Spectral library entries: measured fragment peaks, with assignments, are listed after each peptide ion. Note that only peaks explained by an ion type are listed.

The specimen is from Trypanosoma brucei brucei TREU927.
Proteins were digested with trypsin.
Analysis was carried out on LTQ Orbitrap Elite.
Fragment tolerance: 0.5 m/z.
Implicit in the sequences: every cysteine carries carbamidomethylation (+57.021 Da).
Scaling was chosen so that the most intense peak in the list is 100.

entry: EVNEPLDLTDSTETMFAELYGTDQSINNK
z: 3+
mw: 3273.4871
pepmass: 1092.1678
MZ: [375.24, 488.35, 575.39, 818.50, 910.59, 919.53, 947.57, 958.58, 959.63, 960.59, 976.50, 977.58, 1068.94, 1123.78, 1139.64, 1140.70, 1183.21, 1220.34, 1394.35, 1402.50, 1443.86]
relInt: [12, 13, 14, 17, 17, 14, 17, 28, 29, 12, 100, 41, 31, 13, 39, 22, 14, 12, 23, 23, 11]
assignment: ["y3", "y4", "y5", "y7", "b8", "y8", "b17^2", "y9-18", "y9-17", "y9-17+i", "y9", "y9+i", "b19^2", "y20-18^2", "y10", "y10+i", "y21^2", "b22-18^2", "b25^2", "y25^2", "b13"]
Est. probability: 99%

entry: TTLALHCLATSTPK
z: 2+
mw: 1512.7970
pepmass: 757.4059
MZ: [244.09, 298.11, 369.26, 387.16, 507.96, 533.28, 555.25, 564.36, 599.93, 604.30, 619.26, 637.39, 656.55, 717.49, 748.58, 877.41, 878.41, 981.55, 1014.48, 1015.48, 1127.56, 1128.63, 1252.63]
relInt: [19, 17, 14, 18, 24, 15, 19, 18, 27, 14, 13, 17, 48, 21, 26, 55, 28, 13, 100, 45, 32, 14, 13]
assignment: ["y2", "b3-18", "b4-18", "b4", "y9^2", "y5", "y10-18^2", "y10^2", "y11^2", "y6", "b6-18", "b6", "y12^2", "y7", "parent-18^2", "y8", "y8+i", "b9", "y9", "y9+i", "y10", "y10+i", "b12-18"]
Est. probability: 99%

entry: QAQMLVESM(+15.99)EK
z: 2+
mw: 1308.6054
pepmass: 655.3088
MZ: [311.10, 328.17, 423.27, 442.14, 510.17, 511.28, 554.29, 555.26, 556.24, 572.26, 639.29, 640.31, 646.42, 738.31, 739.31, 783.45, 800.39, 851.44, 852.41, 982.50, 983.52, 1110.55]
relInt: [7, 3, 2, 12, 11, 3, 2, 23, 8, 2, 27, 6, 100, 21, 5, 2, 2, 6, 3, 4, 2, 3]
assignment: ["b3-17", "b3", "y3", "b4-17", "y4", "y4+i", "b5-18", "b5-17", "b5-17+i", "b5", "y5", "y5+i", "parent-18^2", "y6", "y6+i", "b7-17", "b7", "y7", "y7+i", "y8", "y8+i", "y9"]
Est. probability: 99%

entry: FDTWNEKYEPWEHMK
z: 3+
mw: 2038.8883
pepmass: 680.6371
MZ: [263.18, 364.28, 414.27, 469.92, 593.41, 598.36, 607.53, 624.25, 730.39, 737.12, 746.09, 810.59, 827.42, 828.51, 839.16, 880.64, 882.34, 889.70, 947.27, 956.51, 1084.58, 1213.67, 1214.68]
relInt: [8, 5, 31, 5, 30, 19, 16, 11, 6, 5, 29, 4, 53, 12, 39, 6, 4, 100, 28, 4, 5, 12, 6]
assignment: ["b2", "b3", "y6^2", "y7-18^2", "y13^3", "b9-18^2", "b9^2", "y9^2", "y5", "y11-18^2", "y11^2", "y6-17", "y6", "y6+i", "y12^2", "y13-18^2", "b13^2", "y13^2", "y14^2", "y7", "b8", "b9", "b9+i"]
Est. probability: 99%